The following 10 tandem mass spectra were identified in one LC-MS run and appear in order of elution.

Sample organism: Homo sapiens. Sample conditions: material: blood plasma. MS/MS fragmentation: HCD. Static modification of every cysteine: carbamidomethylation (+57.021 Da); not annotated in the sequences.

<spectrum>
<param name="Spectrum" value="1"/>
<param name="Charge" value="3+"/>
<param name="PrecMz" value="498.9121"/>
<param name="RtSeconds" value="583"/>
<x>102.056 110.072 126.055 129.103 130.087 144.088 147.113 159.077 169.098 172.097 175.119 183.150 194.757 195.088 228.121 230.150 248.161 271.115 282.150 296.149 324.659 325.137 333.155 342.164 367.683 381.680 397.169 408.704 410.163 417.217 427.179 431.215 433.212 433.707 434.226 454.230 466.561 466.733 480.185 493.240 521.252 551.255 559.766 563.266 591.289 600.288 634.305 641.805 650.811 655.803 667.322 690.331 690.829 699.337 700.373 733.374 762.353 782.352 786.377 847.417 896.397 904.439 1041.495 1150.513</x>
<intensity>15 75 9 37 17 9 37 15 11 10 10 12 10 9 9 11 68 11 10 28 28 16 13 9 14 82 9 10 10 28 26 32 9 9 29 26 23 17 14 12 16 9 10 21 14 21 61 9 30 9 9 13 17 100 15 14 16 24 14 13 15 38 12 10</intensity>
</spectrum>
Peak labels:
- y1 +K, 147.113
- y2 +T, 248.161
- y4 +GE, 434.226
- y5 +E, 563.266
- y6 +A, 634.305
- y7 +V, 733.374
- y8 +N, 847.417
- y9 +G, 904.439
- y10 +H, 1041.495
- y10++, 521.252
- y12++ +SA, 600.288
- y13++ +T, 650.811
- y14++ +P, 699.337
- y14+++, 466.561
- b5, 454.230
- b6 +H, 591.289
- b6++, 296.149
- b7++ +G, 324.659
- b8 +N, 762.353
- b8++, 381.680
- b9++ +V, 431.215
- b10++ +A, 466.733
- b12++ +EG, 559.766
- y1-H2O, 129.103
- y1-NH3, 130.087
- y2-H2O, 230.150
- y13-H2O++, 641.805
- y14-H2O++, 690.331
- y14-NH3++, 690.829
- b12-NH3++, 551.255
- precursor-NH3+++, 493.240
- int SA, 159.077
- int HG, 195.088
- imm E, 102.056
- imm H, 110.072
Best hit: PPTSAHGNVAEGETK, probability 99%

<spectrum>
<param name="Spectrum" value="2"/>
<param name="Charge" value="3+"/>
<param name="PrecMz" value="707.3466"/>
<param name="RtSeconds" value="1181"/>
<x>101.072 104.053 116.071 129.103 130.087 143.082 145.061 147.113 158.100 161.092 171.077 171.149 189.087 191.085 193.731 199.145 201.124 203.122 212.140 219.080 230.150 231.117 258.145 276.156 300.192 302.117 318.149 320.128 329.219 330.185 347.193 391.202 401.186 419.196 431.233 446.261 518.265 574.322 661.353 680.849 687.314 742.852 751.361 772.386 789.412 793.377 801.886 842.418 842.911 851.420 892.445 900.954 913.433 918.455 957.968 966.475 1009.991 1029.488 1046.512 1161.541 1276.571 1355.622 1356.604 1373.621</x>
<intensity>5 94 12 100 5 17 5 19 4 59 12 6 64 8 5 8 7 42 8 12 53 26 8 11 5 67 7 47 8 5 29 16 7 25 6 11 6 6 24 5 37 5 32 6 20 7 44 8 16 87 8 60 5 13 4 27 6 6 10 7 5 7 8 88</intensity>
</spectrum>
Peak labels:
- y1 +K, 147.113
- y2 +E, 276.156
- y3 +A, 347.193
- y4 +V, 446.261
- y5 +Q, 574.322
- y6 +S, 661.353
- y7 +Q, 789.412
- y8 +E, 918.455
- y9 +Q, 1046.512
- y10 +D, 1161.541
- y11 +D, 1276.571
- y12 +P, 1373.621
- y12++, 687.314
- y13++ +K, 751.361
- y14++ +T, 801.886
- y15++ +V, 851.420
- y16++ +V, 900.954
- y17++ +M, 966.475
- y18++ +S, 1009.991
- b2 +TS, 189.087
- b3 +M, 320.128
- b4 +V, 419.196
- b5 +V, 518.265
- y1-H2O, 129.103
- y1-NH3, 130.087
- y2-H2O, 258.145
- y7-NH3, 772.386
- y9-NH3, 1029.488
- y12-H2O, 1355.622
- y12-NH3, 1356.604
- y13-NH3++, 742.852
- y14-NH3++, 793.377
- y15-H2O++, 842.418
- y15-NH3++, 842.911
- y16-NH3++, 892.445
- y17-NH3++, 957.968
- b2-H2O, 171.077
- b3-H2O, 302.117
- b4-H2O, 401.186
- a2, 161.092
- a4, 391.202
- int VV-CO, 171.149
- int SM-CO, 191.085
- int VV, 199.145
- int VT, 201.124
- int MV-CO, 203.122
- int TK-H2O, 212.140
- int SM, 219.080
- int TK, 230.150
- int MV, 231.117
- int VVT, 300.192
- int SMV, 318.149
- int VTK, 329.219
- int MVV, 330.185
- int MVVT, 431.233
- imm Q, 101.072
- imm M, 104.053
Best hit: TSMVVTKPDDQEQSQVAEK, probability 99%

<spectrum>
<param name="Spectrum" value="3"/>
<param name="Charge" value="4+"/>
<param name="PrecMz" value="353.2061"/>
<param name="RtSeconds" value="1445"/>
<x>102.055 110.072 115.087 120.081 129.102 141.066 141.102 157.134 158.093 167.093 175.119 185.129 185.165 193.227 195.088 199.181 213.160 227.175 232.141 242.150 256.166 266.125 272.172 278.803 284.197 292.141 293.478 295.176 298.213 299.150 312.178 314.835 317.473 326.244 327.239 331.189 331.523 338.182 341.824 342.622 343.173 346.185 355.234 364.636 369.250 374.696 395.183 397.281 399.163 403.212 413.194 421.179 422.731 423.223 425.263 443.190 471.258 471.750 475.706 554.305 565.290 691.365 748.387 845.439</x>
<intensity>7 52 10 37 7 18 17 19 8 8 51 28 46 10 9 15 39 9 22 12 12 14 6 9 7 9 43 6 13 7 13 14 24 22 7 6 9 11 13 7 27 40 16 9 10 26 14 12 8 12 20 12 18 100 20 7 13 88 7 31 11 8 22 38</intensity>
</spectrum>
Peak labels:
- y1 +R, 175.119
- y2 +H, 312.178
- y3 +L, 425.263
- y4 +Q(deam), 554.305
- y5 +H, 691.365
- y5++, 346.185
- y6 +G, 748.387
- y6++, 374.696
- y7 +P, 845.439
- y7++, 423.223
- y8++ +P, 471.750
- y8+++, 314.835
- b2 +VL, 213.160
- b3 +L, 326.244
- b4 +A, 397.281
- y1-NH3, 158.093
- a2, 185.165
- int LA-CO, 157.134
- int GH-CO, 167.093
- int LA, 185.129
- int GH, 195.088
- int LL-CO, 199.181
- int LL, 227.175
- int LAA, 256.166
- int PGH, 292.141
- int LLA, 298.213
- int LLAA, 369.250
- imm H, 110.072
Best hit: VLLAAPPGHQ(deam)LHR, probability 99%

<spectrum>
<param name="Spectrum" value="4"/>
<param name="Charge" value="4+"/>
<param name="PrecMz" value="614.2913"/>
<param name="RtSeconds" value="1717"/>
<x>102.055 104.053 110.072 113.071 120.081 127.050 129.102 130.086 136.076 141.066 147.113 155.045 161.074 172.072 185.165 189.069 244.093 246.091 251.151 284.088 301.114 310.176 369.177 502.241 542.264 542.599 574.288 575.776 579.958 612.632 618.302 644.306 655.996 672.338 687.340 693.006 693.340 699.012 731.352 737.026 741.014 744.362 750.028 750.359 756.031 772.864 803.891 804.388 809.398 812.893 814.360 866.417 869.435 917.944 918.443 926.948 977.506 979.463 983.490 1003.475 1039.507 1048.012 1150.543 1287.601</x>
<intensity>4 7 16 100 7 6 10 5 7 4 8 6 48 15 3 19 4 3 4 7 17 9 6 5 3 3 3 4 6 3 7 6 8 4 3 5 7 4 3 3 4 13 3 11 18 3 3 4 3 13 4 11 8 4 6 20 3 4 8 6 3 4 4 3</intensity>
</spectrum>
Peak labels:
- y1 +K, 147.113
- y2 +Y, 310.176
- y5 +SFQ, 672.338
- y6 +H, 809.398
- y7 +G, 866.417
- y8 +H, 1003.475
- y8++, 502.241
- y9 +F, 1150.543
- y9++, 575.776
- y10 +H, 1287.601
- y10++, 644.306
- y12++ +TV, 744.362
- y13++ +H, 812.893
- y13+++, 542.264
- y14++ +L, 869.435
- y14+++, 579.958
- y15++ +D, 926.948
- y15+++, 618.302
- y16++ +I, 983.490
- y16+++, 655.996
- y17++ +E, 1048.012
- y17+++, 699.012
- y18+++ +N, 737.026
- y19+++ +G, 756.031
- b2 +GM, 189.069
- b3 +G, 246.091
- y1-H2O, 129.102
- y1-NH3, 130.086
- y13-H2O++, 803.891
- y15-H2O++, 917.944
- y15-NH3++, 918.443
- y17-NH3++, 1039.507
- a2, 161.074
- int GN, 172.072
- int NE, 244.093
- int LH, 251.151
- int GNE, 301.114
- imm E, 102.055
- imm M, 104.053
- imm H, 110.072
- imm F, 120.081
- imm Y, 136.076
- y13+++ 13C, 542.599
- y13-H2O++ 13C, 804.388
Best hit: GMGNEIDLHTVHFHGHSFQYK, probability 99%

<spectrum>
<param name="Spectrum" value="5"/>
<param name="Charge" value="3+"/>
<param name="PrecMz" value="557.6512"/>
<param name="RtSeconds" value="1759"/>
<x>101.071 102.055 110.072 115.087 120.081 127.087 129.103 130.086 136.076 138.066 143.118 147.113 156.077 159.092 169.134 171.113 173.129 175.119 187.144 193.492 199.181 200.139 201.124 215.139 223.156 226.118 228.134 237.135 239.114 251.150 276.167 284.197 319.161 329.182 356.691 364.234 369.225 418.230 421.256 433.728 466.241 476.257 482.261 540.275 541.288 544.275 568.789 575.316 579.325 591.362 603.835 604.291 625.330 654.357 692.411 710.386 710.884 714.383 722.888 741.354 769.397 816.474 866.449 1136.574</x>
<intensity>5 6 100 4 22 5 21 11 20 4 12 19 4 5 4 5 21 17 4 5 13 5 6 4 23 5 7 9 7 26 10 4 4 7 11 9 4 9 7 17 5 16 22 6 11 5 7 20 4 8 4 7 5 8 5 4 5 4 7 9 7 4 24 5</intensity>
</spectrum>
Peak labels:
- y1 +R, 175.119
- y2 +T, 276.167
- y5 +GLE, 575.316
- y6++ +H, 356.691
- y7 +G, 769.397
- y8 +P, 866.449
- y8++, 433.728
- y11++ +LNL, 603.835
- y12++ +T, 654.357
- y13++ +H, 722.888
- y13+++, 482.261
- b3 +LLH, 364.234
- b6 +TLN, 692.411
- a2, 199.181
- int TLN, 329.182
- int HTLN, 466.241
- imm E, 102.055
- imm H, 110.072
Best hit: LLHTLNLPGHGLETR, probability 99%
Likely co-fragmented peptide: HLGILGPQLHADVGDK, charge 3, m/z 557.31; its peaks: y1 147.113, b2 251.150, y3 319.161, y4 418.230, b4 421.256, b6 591.362, y6 604.291, y7 741.354, b8 816.474, y11 1136.574

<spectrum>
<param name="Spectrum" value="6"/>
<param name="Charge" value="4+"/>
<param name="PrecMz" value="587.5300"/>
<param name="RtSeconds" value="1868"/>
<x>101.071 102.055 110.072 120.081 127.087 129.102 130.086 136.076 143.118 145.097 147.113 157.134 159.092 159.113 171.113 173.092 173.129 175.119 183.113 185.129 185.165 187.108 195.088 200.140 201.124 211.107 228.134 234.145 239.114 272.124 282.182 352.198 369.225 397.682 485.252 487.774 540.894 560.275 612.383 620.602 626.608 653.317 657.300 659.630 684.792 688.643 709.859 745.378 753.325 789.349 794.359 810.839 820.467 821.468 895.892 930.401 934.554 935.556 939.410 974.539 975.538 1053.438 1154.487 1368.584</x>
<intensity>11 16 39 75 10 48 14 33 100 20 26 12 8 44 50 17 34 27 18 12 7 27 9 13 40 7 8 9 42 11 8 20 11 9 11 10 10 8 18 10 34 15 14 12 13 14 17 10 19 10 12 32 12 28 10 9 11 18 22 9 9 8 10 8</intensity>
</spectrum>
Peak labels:
- y1 +R, 175.119
- y3 +YF, 485.252
- y5 +GD, 657.300
- y6 +H, 794.359
- y6++, 397.682
- y9 +SGD, 1053.438
- y10 +T, 1154.487
- y12 +DV, 1368.584
- y12++, 684.792
- y13++ +H, 753.325
- y14++ +N(deam), 810.839
- y14+++, 540.894
- y16++ +GI, 895.892
- y17++ +S, 939.410
- y17+++, 626.608
- y18+++ +V, 659.630
- y19+++ +S, 688.643
- b2 +AV, 171.113
- y17-H2O++, 930.401
- a2, 143.118
- int SV-CO, 159.113
- int IS-CO, 173.129
- int IS-H2O, 183.113
- int SV, 187.108
- int HG, 195.088
- int IS, 201.124
- imm H, 110.072
- imm F, 120.081
- imm Y, 136.076
Best hit: AVISVSGIN(deam)HDVTSGDHGDYFR, probability 99%

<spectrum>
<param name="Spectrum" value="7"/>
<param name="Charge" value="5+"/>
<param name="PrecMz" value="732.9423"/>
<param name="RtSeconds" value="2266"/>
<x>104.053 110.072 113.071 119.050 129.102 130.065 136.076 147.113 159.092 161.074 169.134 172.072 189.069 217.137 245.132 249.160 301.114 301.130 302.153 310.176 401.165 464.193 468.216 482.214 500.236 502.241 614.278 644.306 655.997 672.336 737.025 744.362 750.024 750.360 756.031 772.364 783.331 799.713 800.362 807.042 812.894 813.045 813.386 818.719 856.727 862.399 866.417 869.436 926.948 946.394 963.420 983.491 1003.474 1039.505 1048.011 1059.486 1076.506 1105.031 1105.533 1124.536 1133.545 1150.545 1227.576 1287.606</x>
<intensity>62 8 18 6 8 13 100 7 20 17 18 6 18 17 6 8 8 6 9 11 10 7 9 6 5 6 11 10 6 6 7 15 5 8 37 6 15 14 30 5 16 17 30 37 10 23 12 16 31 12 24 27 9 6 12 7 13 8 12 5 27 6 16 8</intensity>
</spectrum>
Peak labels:
- y1 +K, 147.113
- y2 +Y, 310.176
- y5 +SFQ, 672.336
- y7 +GH, 866.417
- y8 +H, 1003.474
- y8++, 502.241
- y9 +F, 1150.545
- y10 +H, 1287.606
- y10++, 644.306
- y12++ +TV, 744.362
- y13++ +H, 812.894
- y14++ +L, 869.436
- y15++ +D, 926.948
- y16++ +I, 983.491
- y16+++, 655.997
- y17++ +E, 1048.011
- y18++ +N, 1105.031
- y18+++, 737.025
- y19++ +G, 1133.545
- y19+++, 756.031
- y20+++ +M, 799.713
- y21++ +G, 1227.576
- y21+++, 818.719
- y22+++ +M, 862.399
- b4, 401.165
- b5 +V, 500.236
- b6 +N, 614.278
- b7 +W, 800.362
- b8 +Y, 963.420
- b9 +L, 1076.506
- y17-NH3++, 1039.505
- y19-H2O++, 1124.536
- b7-NH3, 783.331
- b8-NH3, 946.394
- b9-NH3, 1059.486
- a2, 129.102
- a7, 772.364
- int MG-CO, 161.074
- int GN, 172.072
- int MG, 189.069
- int LM-CO, 217.137
- int LM, 245.132
- int GNE, 301.114
- int NW, 301.130
- int LMG, 302.153
- int NWY, 464.193
- imm M, 104.053
- imm H, 110.072
- imm Y, 136.076
- imm W, 159.092
- y18++ 13C, 1105.533
Best hit: VGDEVNWYLMGMGNEIDLHTVHFHGHSFQYK, probability 99%

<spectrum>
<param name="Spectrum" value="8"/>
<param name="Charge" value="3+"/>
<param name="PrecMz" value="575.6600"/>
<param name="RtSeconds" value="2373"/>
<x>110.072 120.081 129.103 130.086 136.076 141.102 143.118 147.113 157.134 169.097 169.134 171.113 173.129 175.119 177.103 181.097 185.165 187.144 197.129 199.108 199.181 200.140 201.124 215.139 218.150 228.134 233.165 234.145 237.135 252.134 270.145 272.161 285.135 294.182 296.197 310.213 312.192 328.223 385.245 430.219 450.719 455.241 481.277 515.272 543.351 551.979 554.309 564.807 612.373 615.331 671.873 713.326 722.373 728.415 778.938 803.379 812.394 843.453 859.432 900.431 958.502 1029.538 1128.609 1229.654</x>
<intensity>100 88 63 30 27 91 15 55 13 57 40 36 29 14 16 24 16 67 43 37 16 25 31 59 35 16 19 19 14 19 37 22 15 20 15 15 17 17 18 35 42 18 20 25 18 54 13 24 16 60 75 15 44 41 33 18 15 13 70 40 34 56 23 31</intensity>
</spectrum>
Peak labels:
- y1 +K, 147.113
- y2 +A, 218.150
- y6, 722.373
- y7 +H, 859.432
- y7++, 430.219
- y8 +V, 958.502
- y9 +A, 1029.538
- y9++, 515.272
- y10 +V, 1128.609
- y10++, 564.807
- y11 +T, 1229.654
- y11++, 615.331
- y12++ +L, 671.873
- y13++ +L, 728.415
- y14++ +T, 778.938
- y15+++ +P, 551.979
- b2 +AP, 169.097
- b3 +T, 270.145
- y1-H2O, 129.103
- y1-NH3, 130.086
- y2-H2O, 200.140
- y2-NH3, 201.124
- b3-H2O, 252.134
- a2, 141.102
- int VA-CO, 143.118
- int VA, 171.113
- int PT-H2O, 181.097
- int TL-CO, 187.144
- int TL-H2O, 197.129
- int PT, 199.108
- int TL, 215.139
- int VH, 237.135
- int TVA, 272.161
- int HF, 285.135
- int PTL-H2O, 294.182
- int TLL-H2O, 310.213
- int PTL, 312.192
- int TLL, 328.223
- int LTVA, 385.245
- int AVHF, 455.241
- imm H, 110.072
- imm F, 120.081
Best hit: APTLLTVAVHFEEVAK, probability 99%

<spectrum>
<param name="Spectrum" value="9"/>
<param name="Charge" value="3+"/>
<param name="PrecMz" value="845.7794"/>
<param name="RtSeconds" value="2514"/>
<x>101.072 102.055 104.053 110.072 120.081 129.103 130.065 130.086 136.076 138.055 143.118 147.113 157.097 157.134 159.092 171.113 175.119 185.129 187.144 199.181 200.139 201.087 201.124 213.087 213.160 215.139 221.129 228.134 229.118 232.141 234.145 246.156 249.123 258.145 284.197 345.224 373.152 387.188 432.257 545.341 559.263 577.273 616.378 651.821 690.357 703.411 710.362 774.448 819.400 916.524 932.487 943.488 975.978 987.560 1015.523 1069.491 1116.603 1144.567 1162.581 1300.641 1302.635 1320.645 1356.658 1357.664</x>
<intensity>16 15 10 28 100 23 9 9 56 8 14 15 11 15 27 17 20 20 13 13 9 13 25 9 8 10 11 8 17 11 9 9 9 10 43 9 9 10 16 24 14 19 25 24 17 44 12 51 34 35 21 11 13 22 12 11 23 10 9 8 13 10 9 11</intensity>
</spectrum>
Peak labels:
- y1 +R, 175.119
- y2 +A, 246.156
- y3 +V, 345.224
- y4 +S, 432.257
- y5 +I, 545.341
- y6 +A, 616.378
- y7 +S, 703.411
- y8 +A, 774.448
- y10 +AA, 916.524
- y11 +A, 987.560
- y12 +E, 1116.603
- b5, 577.273
- b6 +L, 690.357
- b7 +E, 819.400
- b8 +L, 932.487
- b10 +TE, 1162.581
- b12 +TG, 1320.645
- b13++ +V, 710.362
- b5-H2O, 559.263
- b9-H2O, 1015.523
- b10-H2O, 1144.567
- b12-H2O, 1302.635
- b12-H2O++, 651.821
- int GV-CO, 129.103
- int VA-CO, 143.118
- int GV, 157.097
- int AI-CO, 157.134
- int VA, 171.113
- int AI, 185.129
- int LT-CO, 187.144
- int EA, 201.087
- int TV, 201.124
- int VL, 213.160
- int LT, 215.139
- int VE, 229.118
- int TGV, 258.145
- int ETGV, 387.188
- imm Q, 101.072
- imm E, 102.055
- imm H, 110.072
Best hit: (pyro)-QHQTVLELTETGVEAAAASAISVAR, probability 90%

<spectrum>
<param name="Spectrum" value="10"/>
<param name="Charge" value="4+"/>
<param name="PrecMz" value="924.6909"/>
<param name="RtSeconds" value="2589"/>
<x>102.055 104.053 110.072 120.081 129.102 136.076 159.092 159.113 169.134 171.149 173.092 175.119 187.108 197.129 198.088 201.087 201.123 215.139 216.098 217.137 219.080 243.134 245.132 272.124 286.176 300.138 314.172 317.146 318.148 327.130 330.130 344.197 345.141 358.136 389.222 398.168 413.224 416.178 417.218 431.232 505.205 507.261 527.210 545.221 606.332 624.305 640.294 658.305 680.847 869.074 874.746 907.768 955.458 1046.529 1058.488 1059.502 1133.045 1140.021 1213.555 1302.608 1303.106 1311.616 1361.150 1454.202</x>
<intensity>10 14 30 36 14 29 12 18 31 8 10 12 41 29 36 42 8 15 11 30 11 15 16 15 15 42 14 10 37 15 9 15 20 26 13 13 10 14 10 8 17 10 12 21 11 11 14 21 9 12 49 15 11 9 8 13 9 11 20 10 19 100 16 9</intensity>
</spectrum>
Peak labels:
- y3 +HSD, 358.136
- y4 +F, 505.205
- y17++, 1058.488
- y18++ +Y, 1140.021
- y19++ +F, 1213.555
- y21++ +PV, 1311.616
- y21+++, 874.746
- y22++ +V, 1361.150
- y22+++, 907.768
- y24++ +SV, 1454.202
- b3 +GSA, 216.098
- b4 +E, 345.141
- b5 +A, 416.178
- b6 +E, 545.221
- b7 +L, 658.305
- y21-H2O++, 1302.608
- y21-NH3++, 1303.106
- b3-H2O, 198.088
- b4-H2O, 327.130
- b5-H2O, 398.168
- b6-H2O, 527.210
- b7-H2O, 640.294
- a4, 317.146
- int SV-CO, 159.113
- int VP-CO, 169.134
- int AE-CO, 173.092
- int SV, 187.108
- int VP, 197.129
- int AE, 201.087
- int EL-CO, 215.139
- int LM-CO, 217.137
- int MS, 219.080
- int EL, 243.134
- int LM, 245.132
- int AEA, 272.124
- int SVV, 286.176
- int MSV-H2O, 300.138
- int AEL, 314.172
- int MSV, 318.148
- int EAE, 330.130
- int PVF, 344.197
- int MSVV, 417.218
- int LMSV, 431.232
- int PVFY, 507.261
- int PVFYV, 606.332
- imm E, 102.055
- imm M, 104.053
- imm H, 110.072
- imm F, 120.081
- imm Y, 136.076
- imm W, 159.092
Best hit: GSAEAELMSVVPVFYVFHYLETGNHWNIFHSD, probability 90%